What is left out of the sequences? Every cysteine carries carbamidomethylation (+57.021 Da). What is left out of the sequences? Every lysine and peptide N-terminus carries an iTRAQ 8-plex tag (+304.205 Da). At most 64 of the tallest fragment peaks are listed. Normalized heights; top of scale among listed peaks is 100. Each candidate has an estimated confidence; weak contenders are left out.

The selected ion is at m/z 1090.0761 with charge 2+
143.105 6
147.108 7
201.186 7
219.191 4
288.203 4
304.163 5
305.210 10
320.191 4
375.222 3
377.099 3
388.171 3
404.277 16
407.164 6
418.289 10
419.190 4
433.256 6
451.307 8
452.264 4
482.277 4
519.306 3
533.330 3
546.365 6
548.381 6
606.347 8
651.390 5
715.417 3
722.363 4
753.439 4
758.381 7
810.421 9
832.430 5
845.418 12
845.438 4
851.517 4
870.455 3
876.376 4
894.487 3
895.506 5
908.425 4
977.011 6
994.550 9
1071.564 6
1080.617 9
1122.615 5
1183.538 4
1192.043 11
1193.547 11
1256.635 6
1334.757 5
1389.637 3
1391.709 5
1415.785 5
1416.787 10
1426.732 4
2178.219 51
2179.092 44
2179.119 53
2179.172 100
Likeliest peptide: VSDFGLAQLVSPSSTPNR [fairly high]
Elemental formula: C88[13C]7H155N26[15N]O31
Calculated mass: 2178.1588 Da
Mass error: -9.7 ppm
Backbone bonds with an ion: 9 of 17
From protein: Protein kinase domain-containing protein (Ahy_B05g075458, A0A444Z1B0)
Residues: 492-509
Protein's organism: Arachis hypogaea
Measured neutral mass: 2178.138 Da
Identified fragments:
305.210  cleaved tag
404.277  b1
606.347  b3
758.381  y7
810.421  b5
845.418  y8
994.550  b7
1122.615  b8
1256.635  y12
1334.757  b10
1426.732  y14
2179.172  precursor

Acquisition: organism=Arachis hypogaea. Sample details: run type: fraction series; material: shell; extract: high-pH reversed-phase peptide fraction; itraq channels: mixed treatment conditions. The digesting enzyme was trypsin. Tandem mass spectra were obtained on TripleTOF 5600.